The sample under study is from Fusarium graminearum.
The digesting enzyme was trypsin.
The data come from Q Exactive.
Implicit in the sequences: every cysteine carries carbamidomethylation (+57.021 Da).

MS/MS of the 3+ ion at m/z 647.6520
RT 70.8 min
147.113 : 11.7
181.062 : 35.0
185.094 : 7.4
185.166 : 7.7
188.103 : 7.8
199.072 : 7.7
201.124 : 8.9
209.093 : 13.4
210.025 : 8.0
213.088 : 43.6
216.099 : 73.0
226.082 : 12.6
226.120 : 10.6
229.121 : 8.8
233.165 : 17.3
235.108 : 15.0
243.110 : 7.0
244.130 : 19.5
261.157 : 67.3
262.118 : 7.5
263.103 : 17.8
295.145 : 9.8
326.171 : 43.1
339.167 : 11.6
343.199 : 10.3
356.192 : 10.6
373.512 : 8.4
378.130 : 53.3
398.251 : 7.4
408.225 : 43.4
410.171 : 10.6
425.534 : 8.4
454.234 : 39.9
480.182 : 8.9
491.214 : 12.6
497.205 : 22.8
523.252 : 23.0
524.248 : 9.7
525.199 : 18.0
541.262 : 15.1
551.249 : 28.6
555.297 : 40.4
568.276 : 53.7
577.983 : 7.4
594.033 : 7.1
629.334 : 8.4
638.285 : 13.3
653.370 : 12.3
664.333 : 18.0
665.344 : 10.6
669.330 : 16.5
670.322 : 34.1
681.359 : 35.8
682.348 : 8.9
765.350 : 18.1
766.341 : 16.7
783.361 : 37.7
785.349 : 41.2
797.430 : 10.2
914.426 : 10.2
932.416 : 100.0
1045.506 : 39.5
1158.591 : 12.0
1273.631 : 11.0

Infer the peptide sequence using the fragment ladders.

With m/z 647.6520 and charge 3+, the precursor has a neutral mass of 1939.934 Da.

y series, read from the C-terminus, beginning at water plus a proton (19.018):
y1 147.113: +128.095 = K
y2 261.157: +114.044 = N
y3 408.225: +147.068 = F
y4 555.297: +147.072 = F
y5 670.322: +115.025 = D
y6 785.349: +115.027 = D
y7 932.416: +147.067 = F
y8 1045.506: +113.090 = L/I
y9 1158.591: +113.085 = L/I
Interval from the last y ion to the full peptide (MH+): 782.35 = a gap of unknown composition

b ladder, starting at 1.007 for a proton, read from the N-terminus:
b2 216.099: +215.092 = a gap that fits N + T, or Q + S (order open)
b? 541.262: +325.163 = a gap of unknown composition
b? 669.330: +128.068 = Q
b? 783.361: +114.031 = N

What the steps support is [215.092 Da][325.163 Da]QNLLFDDFFNK; they leave the rest open. L stands for leucine or isoleucine, which have the same mass.

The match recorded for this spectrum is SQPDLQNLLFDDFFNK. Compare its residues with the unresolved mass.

215.092 = SQ (calculated 215.091)
325.163 = PDL (calculated 325.164)
Total: 1939.932 Da calculated, 1939.934 Da from the precursor.

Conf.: firm, 99%
Matched peaks: 147.11 y1 +K | 261.16 y2 +N | 408.23 y3 +F | 555.30 y4 +F | 670.32 y5 +D | 785.35 y6 +D | 932.42 y7 +F | 1045.51 y8 +L | 523.25 y8++ | 1158.59 y9 +L | 216.10 b2 +SQ | 541.26 b5 +PDL | 669.33 b6 +Q | 783.36 b7 +N | 244.13 y2-NH3 | 199.07 b2-NH3 | 295.15 b3-H2O | 410.17 b4-H2O | 765.35 b7-H2O | 766.34 b7-NH3 | 188.10 a2 | 185.09 int. PD-CO | 201.12 int. DL-CO | 213.09 int. PD | 226.12 int. QP | 229.12 int. DL | 235.11 int. FD-CO | 243.11 int. QN | 262.12 int. FN | 263.10 int. FD | 326.17 int. PDL | 356.19 int. LQN | 378.13 int. FDD | 454.23 int. QPDL | 491.21 int. LFDD | 525.20 int. FDDF | 568.28 int. PDLQN | 681.36 int. PDLQNL